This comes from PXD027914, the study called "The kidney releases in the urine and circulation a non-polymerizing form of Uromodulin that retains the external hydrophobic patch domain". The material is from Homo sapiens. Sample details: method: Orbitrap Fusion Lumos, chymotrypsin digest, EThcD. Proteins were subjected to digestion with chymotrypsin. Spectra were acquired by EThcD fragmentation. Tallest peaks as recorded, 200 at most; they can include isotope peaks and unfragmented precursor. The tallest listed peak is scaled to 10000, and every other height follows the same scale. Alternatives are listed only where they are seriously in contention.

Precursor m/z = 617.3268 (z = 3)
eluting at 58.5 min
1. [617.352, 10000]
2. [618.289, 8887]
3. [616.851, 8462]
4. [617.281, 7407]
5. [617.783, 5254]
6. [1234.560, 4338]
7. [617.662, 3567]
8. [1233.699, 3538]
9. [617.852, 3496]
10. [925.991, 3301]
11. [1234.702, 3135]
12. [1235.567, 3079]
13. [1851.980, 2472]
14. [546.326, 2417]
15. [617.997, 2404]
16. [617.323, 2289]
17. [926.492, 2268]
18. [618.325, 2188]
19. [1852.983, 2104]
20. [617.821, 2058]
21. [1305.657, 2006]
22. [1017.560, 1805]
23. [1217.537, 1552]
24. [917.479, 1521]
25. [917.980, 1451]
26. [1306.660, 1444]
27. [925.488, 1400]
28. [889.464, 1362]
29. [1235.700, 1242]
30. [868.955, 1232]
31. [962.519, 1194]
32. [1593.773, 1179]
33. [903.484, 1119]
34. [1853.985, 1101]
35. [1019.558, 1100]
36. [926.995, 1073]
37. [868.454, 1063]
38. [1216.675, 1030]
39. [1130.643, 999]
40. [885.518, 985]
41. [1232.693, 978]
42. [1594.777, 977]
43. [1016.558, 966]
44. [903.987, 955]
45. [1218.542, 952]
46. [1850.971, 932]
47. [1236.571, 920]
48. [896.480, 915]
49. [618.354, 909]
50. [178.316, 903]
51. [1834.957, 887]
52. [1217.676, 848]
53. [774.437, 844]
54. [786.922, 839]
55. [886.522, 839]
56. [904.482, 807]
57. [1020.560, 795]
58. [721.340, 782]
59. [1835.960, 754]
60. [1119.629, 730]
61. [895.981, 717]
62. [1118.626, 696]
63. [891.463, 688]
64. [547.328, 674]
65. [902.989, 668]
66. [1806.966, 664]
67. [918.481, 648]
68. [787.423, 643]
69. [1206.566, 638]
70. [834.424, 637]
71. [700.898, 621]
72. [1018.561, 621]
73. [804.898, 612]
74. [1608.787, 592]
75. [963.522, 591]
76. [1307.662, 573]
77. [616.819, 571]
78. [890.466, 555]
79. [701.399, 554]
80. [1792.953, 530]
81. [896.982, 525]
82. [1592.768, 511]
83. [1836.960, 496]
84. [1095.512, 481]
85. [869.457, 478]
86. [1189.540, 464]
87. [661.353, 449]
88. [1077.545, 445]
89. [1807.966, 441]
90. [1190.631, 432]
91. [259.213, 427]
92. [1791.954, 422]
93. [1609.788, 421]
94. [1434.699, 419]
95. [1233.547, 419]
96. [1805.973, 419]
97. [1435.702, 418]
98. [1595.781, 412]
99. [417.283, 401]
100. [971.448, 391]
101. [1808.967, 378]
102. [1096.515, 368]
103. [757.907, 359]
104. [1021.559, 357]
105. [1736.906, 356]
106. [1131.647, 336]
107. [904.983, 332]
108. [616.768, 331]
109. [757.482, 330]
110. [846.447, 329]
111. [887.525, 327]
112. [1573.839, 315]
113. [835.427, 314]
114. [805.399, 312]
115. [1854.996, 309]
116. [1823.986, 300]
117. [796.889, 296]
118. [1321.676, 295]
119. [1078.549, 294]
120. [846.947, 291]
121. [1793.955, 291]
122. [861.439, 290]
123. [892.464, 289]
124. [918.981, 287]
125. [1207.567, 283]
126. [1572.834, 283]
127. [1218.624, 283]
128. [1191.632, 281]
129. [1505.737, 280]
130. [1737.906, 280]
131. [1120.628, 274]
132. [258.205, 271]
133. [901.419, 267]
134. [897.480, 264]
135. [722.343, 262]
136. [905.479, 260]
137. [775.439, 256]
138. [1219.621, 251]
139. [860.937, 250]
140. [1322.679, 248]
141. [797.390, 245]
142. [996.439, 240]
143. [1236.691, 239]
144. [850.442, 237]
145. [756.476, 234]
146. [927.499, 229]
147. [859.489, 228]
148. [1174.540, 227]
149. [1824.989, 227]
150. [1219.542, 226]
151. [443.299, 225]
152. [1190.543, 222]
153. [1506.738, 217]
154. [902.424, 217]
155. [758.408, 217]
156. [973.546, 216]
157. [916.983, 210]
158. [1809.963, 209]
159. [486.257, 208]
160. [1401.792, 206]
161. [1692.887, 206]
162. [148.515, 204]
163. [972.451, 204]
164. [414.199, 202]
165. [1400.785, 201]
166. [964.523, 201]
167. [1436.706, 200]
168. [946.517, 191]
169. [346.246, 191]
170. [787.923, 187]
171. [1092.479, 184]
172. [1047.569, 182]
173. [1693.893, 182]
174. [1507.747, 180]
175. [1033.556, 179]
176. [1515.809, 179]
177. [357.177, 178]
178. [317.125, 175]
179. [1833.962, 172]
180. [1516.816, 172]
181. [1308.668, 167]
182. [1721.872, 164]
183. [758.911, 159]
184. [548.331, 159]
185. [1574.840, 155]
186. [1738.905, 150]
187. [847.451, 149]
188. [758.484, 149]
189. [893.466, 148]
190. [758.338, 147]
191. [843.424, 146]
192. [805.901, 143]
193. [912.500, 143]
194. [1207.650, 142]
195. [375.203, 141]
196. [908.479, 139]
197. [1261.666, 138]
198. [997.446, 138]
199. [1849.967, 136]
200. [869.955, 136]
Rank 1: IKSAEDLDKLRNDGYL
Assignment confidence: 99%
Modifications: none | Share of listed intensity explained: 23% | Bond coverage: 14 of 15 | Neutral mass: 1848.959 Da | Order taken from the database: R11-N12
Identified fragments: c2-H 258.205, c2 259.213, c3 346.246, c4 417.283, c5 546.326, c5 iso1 547.328, c5 iso2 548.331, c6 661.353, c12++ 700.898, c12++ iso1 701.399, z6 721.340, z6+H 722.343, c7 774.437, c7 iso1 775.439, c14++ 786.922, c14++ iso1 787.423, c14++ iso2 787.923, z14++ 796.889, z14++ iso1 797.390, y14++ 804.898, y14++ iso1 805.399, y14++ iso2 805.901, z7 834.424, z7+H 835.427, y7 850.442, z15++ 860.937, z15++ iso1 861.439, c15++ 868.454, c15++ iso1 868.955, c15++ iso2 869.457, c15++ iso3 869.955, c8 889.464, c8 iso1 890.466, prec++ 925.488, z8 962.519, z8+H 963.522, z8+H iso1 964.523, c9 1017.560, c9 iso1 1018.561, z9 1077.545, z9+H 1078.549, c10 1130.643, c10 iso1 1131.647, z10 1190.631, z10+H 1191.632, z11 1305.657, z11+H 1306.660, z11+H iso1 1307.662, z11+H iso2 1308.668, y11 1321.676, y11 iso1 1322.679, c12 1400.785, c12 iso1 1401.792, z12 1434.699, z12+H 1435.702, z12+H iso1 1436.706, z13 1505.737, z13+H 1506.738, z13+H iso1 1507.747, c13 1515.809, c13 iso1 1516.816, c14 1572.834, c14 iso1 1573.839, c14 iso2 1574.840, z14 1592.768, z14+H 1593.773, z14+H iso1 1594.777, z14+H iso2 1595.781, y14 1608.787, y14 iso1 1609.788, z15+H 1721.872, prec 1849.967